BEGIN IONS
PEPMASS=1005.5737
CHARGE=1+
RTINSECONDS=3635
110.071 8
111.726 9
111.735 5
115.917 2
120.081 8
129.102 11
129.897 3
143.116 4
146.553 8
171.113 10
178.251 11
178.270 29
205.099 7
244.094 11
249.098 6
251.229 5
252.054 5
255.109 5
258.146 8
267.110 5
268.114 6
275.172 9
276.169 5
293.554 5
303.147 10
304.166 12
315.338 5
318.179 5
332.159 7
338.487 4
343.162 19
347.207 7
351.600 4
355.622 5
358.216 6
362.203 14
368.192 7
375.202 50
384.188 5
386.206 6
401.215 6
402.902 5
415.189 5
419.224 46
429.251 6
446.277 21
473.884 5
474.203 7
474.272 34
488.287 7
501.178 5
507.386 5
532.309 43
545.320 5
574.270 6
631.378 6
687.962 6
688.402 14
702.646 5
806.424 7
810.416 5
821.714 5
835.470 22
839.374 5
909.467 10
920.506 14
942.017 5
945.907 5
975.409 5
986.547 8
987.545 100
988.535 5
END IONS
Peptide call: AVFGVIGSQK
Confidence: very high
Other possibilities: -
Mods: none
Elemental formula: C46H76N12O13
Calculated mass: 1004.5655 Da
Precursor error: +0.9 ppm
Matched intensity: 44%
Bonds covered: 7 of 9
From protein: WD repeat-containing protein 3 (WDR3, Q9UNX4)
Location: 14-23
Taxon: Homo sapiens
Stretches of unproven order: A1-V2, Q9-K10
Identified fragments: 275.172 -> y2, 362.203 -> y3, 419.224 -> y4, 532.309 -> y5, 631.378 -> y6, 688.402 -> y7, 835.470 -> y8, 171.113 -> b2, 318.179 -> b3, 375.202 -> b4, 474.272 -> b5, 129.102 -> y1-H2O, 401.215 -> y4-H2O, 143.116 -> a2, 347.207 -> a4, 446.277 -> a5, 988.535 -> precursor-NH3, 205.099 -> internal FG, 258.146 -> internal IGS, 304.166 -> internal VFG, 386.206 -> internal IGSQ, 120.081 -> immonium F

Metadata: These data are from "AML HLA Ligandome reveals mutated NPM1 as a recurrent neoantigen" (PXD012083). Source organism: Homo sapiens. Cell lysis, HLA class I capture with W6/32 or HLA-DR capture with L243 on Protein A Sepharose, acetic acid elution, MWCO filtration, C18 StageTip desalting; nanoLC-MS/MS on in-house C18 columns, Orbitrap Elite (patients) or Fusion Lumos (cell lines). Recorded for this sample: clinical group: acute myeloid leukemia; extract: HLA-bound peptides (immunoprecipitation). The peptides went into the measurement without being digested by a protease. Ions fragmented via HCD.